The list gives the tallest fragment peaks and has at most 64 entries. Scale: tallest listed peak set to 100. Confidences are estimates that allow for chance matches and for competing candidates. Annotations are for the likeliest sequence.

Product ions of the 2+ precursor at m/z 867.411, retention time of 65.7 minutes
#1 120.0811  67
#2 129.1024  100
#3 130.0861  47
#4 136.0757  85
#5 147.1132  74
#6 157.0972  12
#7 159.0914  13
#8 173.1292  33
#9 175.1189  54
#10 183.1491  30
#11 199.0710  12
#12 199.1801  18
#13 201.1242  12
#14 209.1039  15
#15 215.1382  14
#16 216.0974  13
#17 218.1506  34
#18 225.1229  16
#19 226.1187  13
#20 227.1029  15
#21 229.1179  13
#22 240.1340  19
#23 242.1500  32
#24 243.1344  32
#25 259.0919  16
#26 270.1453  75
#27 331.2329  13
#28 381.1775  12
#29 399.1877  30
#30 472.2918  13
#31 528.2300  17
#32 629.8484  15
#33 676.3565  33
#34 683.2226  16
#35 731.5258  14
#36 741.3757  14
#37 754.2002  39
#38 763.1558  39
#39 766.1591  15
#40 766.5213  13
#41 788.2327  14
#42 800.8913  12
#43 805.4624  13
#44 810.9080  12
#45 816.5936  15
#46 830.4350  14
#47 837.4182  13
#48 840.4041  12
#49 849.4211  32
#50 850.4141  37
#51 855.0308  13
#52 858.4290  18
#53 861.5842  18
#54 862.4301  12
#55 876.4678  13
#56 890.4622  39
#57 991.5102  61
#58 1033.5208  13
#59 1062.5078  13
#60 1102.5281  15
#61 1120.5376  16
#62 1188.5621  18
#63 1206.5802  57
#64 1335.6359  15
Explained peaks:
y1 147.1132
y2 218.1506
y3 331.2329
y6 676.3565
y8 876.4678
y11 1206.5802
y12 1335.6359
b2 270.1453
b3 399.1877
b4 528.2300
y1-H2O 129.1024
y1-NH3 130.0861
y2-NH3 201.1242
y10-NH3 1102.5281
b3-H2O 381.1775
a2 242.1500
Top candidate: [+27.9949]-QLEESQDSLSEELAK
Certainty: high
Calculated mass: 1732.8003 Da
Intensity explained: 35%
Order not shown by the fragments: Q1-L2, S5-D7, S8-L9, S10-E12

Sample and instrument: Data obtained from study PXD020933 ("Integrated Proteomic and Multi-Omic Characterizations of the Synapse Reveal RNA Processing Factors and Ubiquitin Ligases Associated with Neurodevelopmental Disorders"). Species listed for the study: Homo sapiens and Mus musculus. Experimental condition: strain: hiPSC-derived induced neurons; material: induced neurons; time: 3 weeks; extract: postsynaptic density fraction. Peptides were produced with trypsin as the protease. Spectra were recorded on Q Exactive using HCD fragmentation.